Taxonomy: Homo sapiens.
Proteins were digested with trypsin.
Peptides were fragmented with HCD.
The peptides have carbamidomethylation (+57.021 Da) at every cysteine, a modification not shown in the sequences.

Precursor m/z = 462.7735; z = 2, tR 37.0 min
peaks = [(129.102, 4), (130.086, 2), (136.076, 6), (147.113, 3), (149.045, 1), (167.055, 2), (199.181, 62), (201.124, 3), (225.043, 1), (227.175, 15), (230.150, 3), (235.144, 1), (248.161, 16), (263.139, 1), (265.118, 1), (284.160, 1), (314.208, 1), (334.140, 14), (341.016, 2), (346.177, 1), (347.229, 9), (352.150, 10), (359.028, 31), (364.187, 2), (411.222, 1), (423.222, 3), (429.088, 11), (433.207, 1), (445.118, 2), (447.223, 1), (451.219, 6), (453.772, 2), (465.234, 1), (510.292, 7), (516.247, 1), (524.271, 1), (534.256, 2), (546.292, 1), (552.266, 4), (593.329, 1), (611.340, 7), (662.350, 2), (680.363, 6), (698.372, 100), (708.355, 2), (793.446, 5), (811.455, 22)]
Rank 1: LLSTYVTK 99%
PTMs: none; Elemental formula: C43H73N9O13; Share of listed intensity explained: 81%; Bonds covered: 7 of 7; Protein match: NAD(P)H pyrophosphatase NUDT13, mitochondrial (NUDT13, Q86X67); Observed mass: 923.532 Da
Peak labels: 129.102 is y1-H2O, 130.086 is y1-NH3, 136.076 is Imm-Y, 147.113 is y1, 199.181 is a2, 201.124 is LS internal, 227.175 is b2, 230.150 is y2-H2O, 235.144 is YV-CO internal, 248.161 is y2, 263.139 is YV internal, 265.118 is TY internal, 314.208 is b3, 334.140 is STY-H2O internal, 346.177 is TYV-H2O internal, 347.229 is y3, 352.150 is STY internal, 364.187 is TYV internal, 451.219 is STYV internal, 453.772 is parent-H2O 2+, 465.234 is LSTY internal, 510.292 is y4, 593.329 is y5-H2O, 611.340 is y5, 680.363 is y6-H2O, 698.372 is y6, 793.446 is y7-H2O, 811.455 is y7